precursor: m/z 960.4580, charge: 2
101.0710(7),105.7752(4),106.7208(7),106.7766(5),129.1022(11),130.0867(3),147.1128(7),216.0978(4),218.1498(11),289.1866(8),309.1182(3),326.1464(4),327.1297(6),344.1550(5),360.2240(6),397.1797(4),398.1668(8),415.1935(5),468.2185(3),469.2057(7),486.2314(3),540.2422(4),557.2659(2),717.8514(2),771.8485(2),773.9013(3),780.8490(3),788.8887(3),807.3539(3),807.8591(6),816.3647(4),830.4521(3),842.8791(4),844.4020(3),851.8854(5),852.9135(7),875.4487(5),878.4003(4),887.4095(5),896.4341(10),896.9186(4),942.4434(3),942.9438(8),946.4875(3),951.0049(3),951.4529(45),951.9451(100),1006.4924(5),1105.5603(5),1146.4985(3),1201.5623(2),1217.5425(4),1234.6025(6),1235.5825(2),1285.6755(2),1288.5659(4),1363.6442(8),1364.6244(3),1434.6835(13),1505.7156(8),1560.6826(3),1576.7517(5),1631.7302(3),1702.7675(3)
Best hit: QSQAAAEEVMRQCQAAAK (prob. 99%)
Modifications: none; Elemental formula: C76H130N26O28S2; Theoretical neutral mass: 1918.8989 Da; Precursor error: +1.3 ppm; Backbone bonds with an ion: 15 of 17; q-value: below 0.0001; Species: Akkermansia muciniphila; Measured neutral mass: 1918.901 Da
Matched peaks:
101.0710(7) a1,105.7752(4) ?,106.7208(7) ?,106.7766(5) ?,129.1022(11) y1-H2O,130.0867(3) y1-NH3,147.1128(7) y1,216.0978(4) b2,218.1498(11) y2,289.1866(8) y3,309.1182(3) ?,326.1464(4) b3-H2O,327.1297(6) b3-NH3,344.1550(5) b3,360.2240(6) y4,397.1797(4) b4-H2O,398.1668(8) b4-NH3,415.1935(5) b4,468.2185(3) b5-H2O,469.2057(7) b5-NH3,486.2314(3) b5,540.2422(4) b6-NH3,557.2659(2) b6,717.8514(2) y13++,771.8485(2) b14-H2O++,773.9013(3) ?,780.8490(3) b14++,788.8887(3) y15++,807.3539(3) b15-H2O++,807.8591(6) b15-NH3++,816.3647(4) b15++,830.4521(3) ?,842.8791(4) b16-H2O++,844.4020(3) y16-NH3++,851.8854(5) b16++,852.9135(7) y16++,875.4487(5) y8,878.4003(4) b17-H2O++,887.4095(5) b17++,896.4341(10) y17++,896.9186(4) ?,942.4434(3) ?,942.9438(8) ?,946.4875(3) ?,951.0049(3) ?,951.4529(45) prec-H2O++,951.9451(100) prec-NH3++,1006.4924(5) y9,1105.5603(5) y10,1146.4985(3) ?,1201.5623(2) b11,1217.5425(4) ?,1234.6025(6) y11,1235.5825(2) ?,1285.6755(2) ?,1288.5659(4) ?,1363.6442(8) y12,1364.6244(3) ?,1434.6835(13) y13,1505.7156(8) y14,1560.6826(3) b14,1576.7517(5) y15,1631.7302(3) b15,1702.7675(3) b16

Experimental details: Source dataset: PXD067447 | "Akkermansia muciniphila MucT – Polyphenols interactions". Sample organism: Akkermansia muciniphila ATCC BAA-835. Conditions of this sample: strain: MucT (ATCC BAA-835); material: cells; medium: basal medium; treatment: vehicle control; time: 21 h. The digestion used trypsin. MS2 spectra: HCD, acquired on Orbitrap Exploris 480.